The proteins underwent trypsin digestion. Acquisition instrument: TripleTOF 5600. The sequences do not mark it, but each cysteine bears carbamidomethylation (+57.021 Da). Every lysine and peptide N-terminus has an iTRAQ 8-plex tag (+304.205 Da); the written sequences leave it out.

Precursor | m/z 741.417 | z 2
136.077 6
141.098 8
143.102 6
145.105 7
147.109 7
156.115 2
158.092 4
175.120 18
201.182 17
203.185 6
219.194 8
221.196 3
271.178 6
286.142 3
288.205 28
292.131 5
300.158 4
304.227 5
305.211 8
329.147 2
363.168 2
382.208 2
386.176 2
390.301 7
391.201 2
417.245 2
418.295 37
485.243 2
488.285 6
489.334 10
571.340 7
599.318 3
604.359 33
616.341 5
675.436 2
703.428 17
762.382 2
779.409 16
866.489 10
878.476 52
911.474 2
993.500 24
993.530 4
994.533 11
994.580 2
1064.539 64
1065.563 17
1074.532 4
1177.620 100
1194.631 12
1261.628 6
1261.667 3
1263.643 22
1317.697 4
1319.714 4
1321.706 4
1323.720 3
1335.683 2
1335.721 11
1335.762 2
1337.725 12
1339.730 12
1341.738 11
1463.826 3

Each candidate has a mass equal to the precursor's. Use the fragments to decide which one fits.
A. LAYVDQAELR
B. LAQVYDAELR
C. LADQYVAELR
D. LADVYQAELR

LADVYQAELR (D).

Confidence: 0.99
Peak assignments:
175.120  y1
288.205  y2
417.245  y3
488.285  y4
616.341  y5
779.409  y6
878.476  y7
993.500  y8
1064.539  y9
418.295  b1
489.334  b2
604.359  b3
703.428  b4
866.489  b5
994.533  b6
1194.631  b8
158.092  y1-NH3
271.178  y2-NH3
599.318  y5-NH3
300.158  y5-NH3^2
762.382  y6-NH3
1177.620  b8-NH3
390.301  a1
675.436  a4
286.142  int(ADV)
292.131  int(YQ)
329.147  int(QAE)
363.168  int(YQA)
391.201  int(VYQ)
136.077  immonium Y
305.211  tag ion